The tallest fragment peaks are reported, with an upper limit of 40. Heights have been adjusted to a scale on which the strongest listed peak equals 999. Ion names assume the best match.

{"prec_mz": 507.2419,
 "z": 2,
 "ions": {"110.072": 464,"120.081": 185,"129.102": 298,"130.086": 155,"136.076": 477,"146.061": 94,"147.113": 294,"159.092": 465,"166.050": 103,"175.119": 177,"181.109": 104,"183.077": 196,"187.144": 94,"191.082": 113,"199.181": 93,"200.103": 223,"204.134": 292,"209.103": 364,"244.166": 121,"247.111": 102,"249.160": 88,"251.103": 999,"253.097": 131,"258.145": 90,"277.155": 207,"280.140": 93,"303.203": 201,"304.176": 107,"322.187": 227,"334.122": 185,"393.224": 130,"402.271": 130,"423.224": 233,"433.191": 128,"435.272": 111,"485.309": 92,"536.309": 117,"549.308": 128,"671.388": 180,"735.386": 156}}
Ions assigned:
- 129.102: y1-18
- 130.086: y1-17
- 136.076: imm. Y
- 147.113: y1
- 159.092: imm. W
- 204.134: y2
- 247.111: internal-M(+15.99)V
- 251.103: a2
- 303.203: y3
- 334.122: internal-WM(+15.99)
- 402.271: y4
- 433.191: internal-WM(+15.99)V
- 485.309: y5-64
- 549.308: y5
- 671.388: y6-64
- 735.386: y6
Putative peptide: DYWM(+15.99)VVGK
Confidence: 0.99
Modifications: oxidation on M4 | Chemical formula: C47H68N10O13S | Mass error: +0.4 ppm | Backbone bonds with an ion: 6 of 7 | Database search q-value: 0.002 | Precursor neutral mass: 1012.469 Da | Residues whose order the peaks leave open: D1-Y2

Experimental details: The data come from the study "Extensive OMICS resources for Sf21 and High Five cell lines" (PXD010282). The study's record names Spodoptera frugiperda and Trichoplusia ni. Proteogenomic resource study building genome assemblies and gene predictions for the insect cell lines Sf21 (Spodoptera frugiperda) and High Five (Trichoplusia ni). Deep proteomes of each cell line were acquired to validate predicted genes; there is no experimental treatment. Sample details: strain: Sf21; material: cells; extract: tryptic peptides, high pH reversed-phase prefractionated; method: MaxQuant Andromeda peak list, HCD FTMS. Protease: trypsin. These are deconvoluted peaks, so an ion of higher charge, the precursor included, can appear at its 1+ m/z.